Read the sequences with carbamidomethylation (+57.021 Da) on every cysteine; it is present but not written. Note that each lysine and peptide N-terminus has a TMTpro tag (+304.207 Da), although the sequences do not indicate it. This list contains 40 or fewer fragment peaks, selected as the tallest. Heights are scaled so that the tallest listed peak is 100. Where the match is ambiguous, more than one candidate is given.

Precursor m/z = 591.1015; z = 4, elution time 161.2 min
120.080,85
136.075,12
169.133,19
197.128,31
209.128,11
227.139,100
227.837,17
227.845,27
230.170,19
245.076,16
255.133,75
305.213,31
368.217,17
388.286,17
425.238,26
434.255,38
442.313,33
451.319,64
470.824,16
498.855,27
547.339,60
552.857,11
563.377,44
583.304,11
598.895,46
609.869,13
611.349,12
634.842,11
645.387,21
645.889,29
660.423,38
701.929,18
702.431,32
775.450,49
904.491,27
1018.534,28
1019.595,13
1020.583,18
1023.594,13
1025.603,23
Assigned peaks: 451.319 is y1+ +K | 442.313 is y2++ +K | 498.855 is y3++ +L | 563.377 is y4++ +E | 598.895 is y5++ +A | 434.255 is b1+ +E | 547.339 is b2+ +I | 660.423 is b3+ +I | 775.450 is b4+ +D | 904.491 is b5+ +E | 1018.534 is b6+ +N | 245.076 is int(DE) | 120.080 is imm. F | 305.213 is cleaved tag
Possible peptides:
* EIIDENFAELKK, almost certain, 99%
Error: -0.2 ppm
Bonds covered: 11 of 11
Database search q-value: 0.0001
Source protein: LINE-1 type transposase domain-containing protein 1 (L1TD1, Q5T7N2)
Protein positions: 723-734
Species: Homo sapiens
Residues whose order the peaks leave open: none

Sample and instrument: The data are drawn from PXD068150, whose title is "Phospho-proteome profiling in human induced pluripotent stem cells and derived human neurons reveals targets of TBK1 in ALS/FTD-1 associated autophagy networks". Source organism: Homo sapiens. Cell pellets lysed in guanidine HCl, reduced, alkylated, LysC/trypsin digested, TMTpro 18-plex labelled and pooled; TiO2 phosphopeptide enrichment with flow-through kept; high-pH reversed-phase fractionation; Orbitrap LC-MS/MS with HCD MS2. Sample conditions: method: TMTpro 18-plex, Orbitrap HCD MS2. Enzyme used for proteolysis: trypsin. Ions fragmented via HCD.